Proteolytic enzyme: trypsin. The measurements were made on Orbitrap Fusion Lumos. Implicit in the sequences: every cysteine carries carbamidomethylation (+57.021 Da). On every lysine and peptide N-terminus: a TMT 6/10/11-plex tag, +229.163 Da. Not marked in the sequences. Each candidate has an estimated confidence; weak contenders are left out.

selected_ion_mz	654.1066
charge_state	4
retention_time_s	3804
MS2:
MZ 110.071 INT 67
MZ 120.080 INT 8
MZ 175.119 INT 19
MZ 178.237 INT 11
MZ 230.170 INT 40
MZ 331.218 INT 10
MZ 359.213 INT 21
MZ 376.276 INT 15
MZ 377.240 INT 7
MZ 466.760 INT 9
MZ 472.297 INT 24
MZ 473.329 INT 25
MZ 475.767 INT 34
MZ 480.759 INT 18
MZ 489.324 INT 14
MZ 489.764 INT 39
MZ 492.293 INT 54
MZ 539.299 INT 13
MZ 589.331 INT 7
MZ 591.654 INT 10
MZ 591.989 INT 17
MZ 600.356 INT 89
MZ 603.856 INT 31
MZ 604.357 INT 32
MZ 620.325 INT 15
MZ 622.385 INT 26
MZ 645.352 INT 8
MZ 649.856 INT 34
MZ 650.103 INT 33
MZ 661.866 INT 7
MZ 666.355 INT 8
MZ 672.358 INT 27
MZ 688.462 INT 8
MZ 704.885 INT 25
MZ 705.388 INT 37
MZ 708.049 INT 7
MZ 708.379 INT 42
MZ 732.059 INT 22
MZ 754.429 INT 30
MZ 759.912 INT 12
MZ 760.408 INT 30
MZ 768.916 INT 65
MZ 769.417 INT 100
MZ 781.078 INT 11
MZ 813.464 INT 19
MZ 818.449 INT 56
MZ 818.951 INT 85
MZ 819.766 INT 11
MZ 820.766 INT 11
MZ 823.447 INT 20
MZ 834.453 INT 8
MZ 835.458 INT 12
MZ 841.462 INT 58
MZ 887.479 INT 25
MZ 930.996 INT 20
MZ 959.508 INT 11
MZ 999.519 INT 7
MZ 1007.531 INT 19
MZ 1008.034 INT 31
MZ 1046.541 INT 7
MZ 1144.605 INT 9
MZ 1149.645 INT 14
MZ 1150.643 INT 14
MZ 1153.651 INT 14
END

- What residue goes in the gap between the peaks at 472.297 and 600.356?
  The spacing of 128.059 matches glutamine (Q), whose residue mass is 128.059.

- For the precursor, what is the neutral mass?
  2612.397 Da, obtained as 4 × (m/z − 1.00728).

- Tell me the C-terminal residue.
  That is arginine (R).

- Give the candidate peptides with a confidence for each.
  ELQPGSHVQSDKEIDAFVR
How sure: 0.99

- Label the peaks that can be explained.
  imm. H (110.07) | imm. F (120.08) | y_1 (175.12) | whole tag (230.17) | a_1 (331.22) | b_1 (359.21) | b_2 (472.30) | b_7-H2O++ (480.76) | b_7++ (489.76) | y_4 (492.29) | b_8++ (539.30) | y_13+++ (591.65) | y_13+++ isotope (591.99) | b_3 (600.36) | y_8++ (603.86) | y_8++ isotope (604.36) | precursor-NH3++++ (649.86) | precursor-NH3++++ isotope (650.10) | y_10++ (704.89) | y_10++ isotope (705.39) | b_15+++ (708.05) | b_5 (754.43) | y_11-H2O++ (759.91) | y_11-NH3++ (760.41) | y_11++ (768.92) | y_11++ isotope (769.42) | a_6 (813.46) | y_12++ (818.45) | y_12++ isotope (818.95) | b_6-H2O (823.45) | b_6 (841.46) | y_16++ (1007.53) | y_16++ isotope (1008.03)